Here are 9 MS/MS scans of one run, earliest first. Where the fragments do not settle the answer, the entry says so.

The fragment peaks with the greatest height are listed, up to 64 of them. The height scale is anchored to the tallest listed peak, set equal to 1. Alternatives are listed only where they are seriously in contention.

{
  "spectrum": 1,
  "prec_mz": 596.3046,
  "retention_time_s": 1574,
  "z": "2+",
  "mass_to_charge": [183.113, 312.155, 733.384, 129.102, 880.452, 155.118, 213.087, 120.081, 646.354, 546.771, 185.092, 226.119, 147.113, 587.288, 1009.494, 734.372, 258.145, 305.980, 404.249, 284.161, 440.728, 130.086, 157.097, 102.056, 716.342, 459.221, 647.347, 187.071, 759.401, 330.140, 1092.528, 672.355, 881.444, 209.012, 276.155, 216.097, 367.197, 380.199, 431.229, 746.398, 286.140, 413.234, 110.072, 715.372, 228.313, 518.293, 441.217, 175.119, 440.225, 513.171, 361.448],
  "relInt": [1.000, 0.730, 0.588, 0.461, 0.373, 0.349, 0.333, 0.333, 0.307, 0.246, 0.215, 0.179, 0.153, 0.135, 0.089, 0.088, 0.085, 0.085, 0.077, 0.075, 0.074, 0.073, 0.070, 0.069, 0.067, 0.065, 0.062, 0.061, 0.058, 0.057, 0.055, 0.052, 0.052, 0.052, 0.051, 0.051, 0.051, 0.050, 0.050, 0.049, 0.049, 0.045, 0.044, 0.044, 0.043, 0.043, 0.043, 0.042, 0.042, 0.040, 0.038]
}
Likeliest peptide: no confident match

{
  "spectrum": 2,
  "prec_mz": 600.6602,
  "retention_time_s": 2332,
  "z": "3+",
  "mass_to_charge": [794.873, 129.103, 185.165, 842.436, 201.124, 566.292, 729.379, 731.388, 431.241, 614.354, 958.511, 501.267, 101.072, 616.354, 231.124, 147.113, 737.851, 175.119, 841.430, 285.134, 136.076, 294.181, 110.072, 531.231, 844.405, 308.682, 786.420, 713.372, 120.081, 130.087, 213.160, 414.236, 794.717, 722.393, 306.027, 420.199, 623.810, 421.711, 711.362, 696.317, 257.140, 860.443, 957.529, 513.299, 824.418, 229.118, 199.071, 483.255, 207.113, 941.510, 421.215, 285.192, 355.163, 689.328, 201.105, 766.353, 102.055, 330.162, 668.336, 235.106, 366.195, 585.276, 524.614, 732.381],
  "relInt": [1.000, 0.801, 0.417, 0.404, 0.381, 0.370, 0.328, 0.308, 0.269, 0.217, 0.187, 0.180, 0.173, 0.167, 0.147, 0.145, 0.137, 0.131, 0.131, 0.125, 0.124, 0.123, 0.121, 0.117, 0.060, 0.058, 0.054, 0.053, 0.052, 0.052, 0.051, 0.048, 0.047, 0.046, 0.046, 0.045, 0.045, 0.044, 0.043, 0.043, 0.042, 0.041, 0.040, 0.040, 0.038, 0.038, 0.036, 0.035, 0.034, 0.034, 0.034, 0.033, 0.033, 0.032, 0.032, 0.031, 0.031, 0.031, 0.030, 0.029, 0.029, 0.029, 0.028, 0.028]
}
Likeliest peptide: DIKGVSEIVQN(+0.98)GKHFK
Match probability: 0.99
Assigned peaks:
- y1-H2O, 129.103
- a2, 201.124
- b7, 729.379
- y6, 731.388
- y3, 431.241
- y8, 958.511
- imm(Q), 101.072
- y5, 616.354
- y1, 147.113
- y2, 294.181
- imm(H), 110.072
- y5^2+, 308.682
- y14^2+, 786.420
- y13-H2O^2+, 713.372
- imm(F), 120.081
- y1-NH3, 130.087
- b4, 414.236
- y13^2+, 722.393
- y7-NH3^2+, 421.711
- b7-H2O, 711.362
- b5, 513.299
- b2, 229.118
- int(KGV), 285.192
- imm(E), 102.055
- y6^2+, 366.195

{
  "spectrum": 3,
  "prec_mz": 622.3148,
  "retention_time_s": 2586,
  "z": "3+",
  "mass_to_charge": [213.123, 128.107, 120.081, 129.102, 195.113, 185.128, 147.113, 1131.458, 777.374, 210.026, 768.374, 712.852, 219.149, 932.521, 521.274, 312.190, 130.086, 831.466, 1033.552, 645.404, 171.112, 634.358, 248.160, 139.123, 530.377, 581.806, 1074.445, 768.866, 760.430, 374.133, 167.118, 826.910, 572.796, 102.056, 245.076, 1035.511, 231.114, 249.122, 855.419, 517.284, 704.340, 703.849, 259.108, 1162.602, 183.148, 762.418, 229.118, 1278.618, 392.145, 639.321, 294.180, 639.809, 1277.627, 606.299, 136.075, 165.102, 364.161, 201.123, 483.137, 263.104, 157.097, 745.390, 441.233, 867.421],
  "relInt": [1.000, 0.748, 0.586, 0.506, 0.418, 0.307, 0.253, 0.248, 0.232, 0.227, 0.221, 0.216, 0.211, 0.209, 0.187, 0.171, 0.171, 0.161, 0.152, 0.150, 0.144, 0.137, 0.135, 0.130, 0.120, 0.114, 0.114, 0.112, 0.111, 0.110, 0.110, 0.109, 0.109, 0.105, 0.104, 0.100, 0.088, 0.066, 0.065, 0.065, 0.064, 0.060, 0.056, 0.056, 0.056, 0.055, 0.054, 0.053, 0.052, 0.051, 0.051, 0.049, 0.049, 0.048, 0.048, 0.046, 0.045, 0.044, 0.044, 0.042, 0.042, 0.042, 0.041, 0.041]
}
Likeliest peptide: (+42.01)-LGVEFDETTADDRKVK
Match probability: 0.85
Assigned peaks:
- b2, 213.123
- a1, 128.107
- imm(F), 120.081
- y1-H2O, 129.102
- b2-H2O, 195.113
- a2, 185.128
- y1, 147.113
- y13^2+, 777.374
- y13-H2O^2+, 768.374
- y12^2+, 712.852
- y8, 932.521
- b3, 312.190
- y1-NH3, 130.086
- y7, 831.466
- y9, 1033.552
- y5, 645.404
- y4, 530.377
- y10^2+, 581.806
- y13-NH3^2+, 768.866
- y6, 760.430
- int(EFD-H2O), 374.133
- y14^2+, 826.910
- y10-H2O^2+, 572.796
- imm(E), 102.056
- int(DE), 245.076
- y15^2+, 855.419
- y9^2+, 517.284
- y12-NH3^2+, 704.340
- y12-H2O^2+, 703.849
- y10, 1162.602
- int(VE), 229.118
- int(EFD), 392.145
- y11^2+, 639.321
- b3-H2O, 294.180
- y11, 1277.627
- int(VE-CO), 201.123
- int(FD), 263.104
- int(GV), 157.097
- b4, 441.233

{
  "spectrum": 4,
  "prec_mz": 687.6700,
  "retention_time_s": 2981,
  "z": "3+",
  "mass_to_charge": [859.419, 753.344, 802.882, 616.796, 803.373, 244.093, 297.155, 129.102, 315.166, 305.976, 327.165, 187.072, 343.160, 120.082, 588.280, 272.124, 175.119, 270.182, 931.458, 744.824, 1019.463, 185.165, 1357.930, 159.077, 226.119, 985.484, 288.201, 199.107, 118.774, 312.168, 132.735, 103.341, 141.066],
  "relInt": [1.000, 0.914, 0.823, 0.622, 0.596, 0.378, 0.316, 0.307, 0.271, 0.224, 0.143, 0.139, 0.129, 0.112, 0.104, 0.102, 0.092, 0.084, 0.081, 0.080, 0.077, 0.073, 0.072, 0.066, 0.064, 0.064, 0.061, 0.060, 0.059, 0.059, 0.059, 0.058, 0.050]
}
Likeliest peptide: ADGVLVGTDGRYSSMAASFR with an M+1 precursor
Match probability: 0.90
Assigned peaks:
- y16^2+, 859.419
- y14^2+, 753.344
- y15^2+, 802.882
- y11^2+, 616.796
- b3, 244.093
- a4, 315.166
- b2, 187.072
- b4, 343.160
- imm(F), 120.082
- y10^2+, 588.280
- int(DGV), 272.124
- y1, 175.119
- int(GVL), 270.182
- y14-NH3^2+, 744.824
- y9, 1019.463
- a2, 159.077

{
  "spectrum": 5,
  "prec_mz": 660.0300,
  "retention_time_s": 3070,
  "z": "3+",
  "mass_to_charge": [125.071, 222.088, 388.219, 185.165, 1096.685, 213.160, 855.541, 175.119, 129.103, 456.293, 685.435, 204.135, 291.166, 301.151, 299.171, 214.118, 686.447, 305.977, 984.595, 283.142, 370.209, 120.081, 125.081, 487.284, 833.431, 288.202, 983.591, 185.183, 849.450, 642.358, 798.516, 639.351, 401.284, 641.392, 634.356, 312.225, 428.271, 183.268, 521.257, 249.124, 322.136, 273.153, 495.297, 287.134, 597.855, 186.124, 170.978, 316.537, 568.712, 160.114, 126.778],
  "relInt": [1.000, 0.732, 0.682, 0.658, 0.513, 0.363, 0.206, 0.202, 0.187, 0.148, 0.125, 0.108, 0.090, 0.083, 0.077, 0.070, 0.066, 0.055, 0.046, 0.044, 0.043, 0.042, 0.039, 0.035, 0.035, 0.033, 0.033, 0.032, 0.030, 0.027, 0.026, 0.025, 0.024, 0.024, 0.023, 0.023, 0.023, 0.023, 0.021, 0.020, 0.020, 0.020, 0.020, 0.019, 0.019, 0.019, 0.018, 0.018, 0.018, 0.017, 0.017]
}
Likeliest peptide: VIVNSLKNM(+15.99)INTFVPSGK with an M+1 precursor
Match probability: 0.65
Also possible: VIVNSLKN(+0.98)M(+15.99)INTFVPSGK [0.20]; VIVN(+0.98)SLKNM(+15.99)INTFVPSGK [0.05]
Either deamidation, or the instrument picked a heavier isotope.
Assigned peaks (first sequence):
- y4, 388.219
- a2, 185.165
- b2, 213.160
- y1-H2O, 129.103
- y2, 204.135
- y3, 291.166
- int(VNS), 301.151
- int(VNS-H2O), 283.142
- y4-H2O, 370.209
- imm(F), 120.081
- y5, 487.284
- y15^2+, 833.431
- y8, 849.450
- y6, 634.356
- b3, 312.225
- y3-H2O, 273.153
- b5-H2O, 495.297
- y2-H2O, 186.124

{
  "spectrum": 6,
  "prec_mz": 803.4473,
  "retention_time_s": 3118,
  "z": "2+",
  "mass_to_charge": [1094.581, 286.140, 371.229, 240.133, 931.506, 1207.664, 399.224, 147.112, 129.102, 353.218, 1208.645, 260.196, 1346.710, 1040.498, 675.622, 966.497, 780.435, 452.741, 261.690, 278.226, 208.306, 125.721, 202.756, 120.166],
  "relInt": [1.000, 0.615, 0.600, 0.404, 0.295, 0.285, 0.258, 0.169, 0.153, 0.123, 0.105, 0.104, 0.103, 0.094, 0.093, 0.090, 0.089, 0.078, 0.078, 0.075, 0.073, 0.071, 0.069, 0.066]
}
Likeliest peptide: (+27.99)-ISGLIYEETRGVLK
Match probability: 0.25
Also possible: IS(+27.99)GLIYEETRGVLK [0.10]
The doubt is over which residue is modified.
Assigned peaks (first sequence):
- y9, 1094.581
- b3, 286.140
- a4, 371.229
- y10, 1207.664
- b4, 399.224
- y1, 147.112
- y1-H2O, 129.102
- y2, 260.196

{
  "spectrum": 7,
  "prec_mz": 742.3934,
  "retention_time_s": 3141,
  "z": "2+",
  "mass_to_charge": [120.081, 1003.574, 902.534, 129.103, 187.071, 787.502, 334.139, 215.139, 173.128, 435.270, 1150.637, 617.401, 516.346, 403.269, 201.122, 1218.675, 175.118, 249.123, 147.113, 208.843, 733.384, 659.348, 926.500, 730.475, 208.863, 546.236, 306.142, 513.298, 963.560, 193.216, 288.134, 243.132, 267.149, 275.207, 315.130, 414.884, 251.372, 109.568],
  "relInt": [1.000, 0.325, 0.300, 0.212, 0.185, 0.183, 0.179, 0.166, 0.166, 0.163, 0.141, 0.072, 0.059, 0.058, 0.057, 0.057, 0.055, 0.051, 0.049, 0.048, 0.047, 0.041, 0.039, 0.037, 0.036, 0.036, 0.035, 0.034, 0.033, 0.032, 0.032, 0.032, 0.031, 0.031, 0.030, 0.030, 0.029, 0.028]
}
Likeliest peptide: EGFFTN(+0.98)GLTLGAKK
Match probability: 0.99
Assigned peaks:
- imm(F), 120.081
- y10, 1003.574
- y9, 902.534
- y1-H2O, 129.103
- b2, 187.071
- y8, 787.502
- b3, 334.139
- int(LT), 215.139
- y11, 1150.637
- y6, 617.401
- y5, 516.346
- y4, 403.269
- int(FT), 249.123
- y1, 147.113
- p-H2O^2+, 733.384
- y7, 730.475
- a3, 306.142
- y2, 275.207

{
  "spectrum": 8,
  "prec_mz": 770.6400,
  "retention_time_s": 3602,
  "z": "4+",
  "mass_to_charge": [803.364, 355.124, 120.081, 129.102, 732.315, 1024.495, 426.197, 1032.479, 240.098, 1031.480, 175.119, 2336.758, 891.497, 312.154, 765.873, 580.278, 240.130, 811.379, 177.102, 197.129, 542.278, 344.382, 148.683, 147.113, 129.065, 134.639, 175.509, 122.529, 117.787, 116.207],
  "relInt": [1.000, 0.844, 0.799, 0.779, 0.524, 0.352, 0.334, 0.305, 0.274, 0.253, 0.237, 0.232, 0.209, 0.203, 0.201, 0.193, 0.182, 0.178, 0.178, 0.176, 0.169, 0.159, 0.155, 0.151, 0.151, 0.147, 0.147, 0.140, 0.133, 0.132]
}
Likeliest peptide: QQDVLGFLEANKIGFEEKDIAANEENR with an M+2 precursor
Match probability: 0.85
Assigned peaks:
- y7, 803.364
- b3-NH3, 355.124
- imm(F), 120.081
- y6, 732.315
- y18^2+, 1024.495
- y9 13C, 1032.479
- b2-NH3, 240.098
- y9, 1031.480
- y1, 175.119
- p-NH3^4+, 765.873
- y10^2+, 580.278
- y14^2+, 811.379

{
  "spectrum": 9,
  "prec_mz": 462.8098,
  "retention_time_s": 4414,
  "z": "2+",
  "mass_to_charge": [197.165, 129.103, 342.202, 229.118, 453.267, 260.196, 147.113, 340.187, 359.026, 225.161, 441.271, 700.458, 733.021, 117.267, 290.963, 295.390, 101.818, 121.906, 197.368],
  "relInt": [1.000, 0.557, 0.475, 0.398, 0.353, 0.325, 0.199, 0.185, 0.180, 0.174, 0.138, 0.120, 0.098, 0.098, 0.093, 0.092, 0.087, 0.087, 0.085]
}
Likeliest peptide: (+26.02)-VVDLLVIK
Match probability: 0.90
Assigned peaks:
- a2, 197.165
- y1-H2O, 129.103
- int(DLL), 342.202
- int(DL), 229.118
- b4, 453.267
- y2, 260.196
- y1, 147.113
- b3, 340.187
- b2, 225.161
- int(VDLL), 441.271
- y6, 700.458

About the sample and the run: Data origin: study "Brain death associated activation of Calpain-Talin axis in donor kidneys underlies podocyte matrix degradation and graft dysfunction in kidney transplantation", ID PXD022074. The sample was obtained from Homo sapiens. Sample details: run type: fraction series; material: kidney cortex biopsy, pooled; fraction: gel slice 23. Enzymatic digestion was performed using trypsin. The mass spectrometer was Q Exactive HF.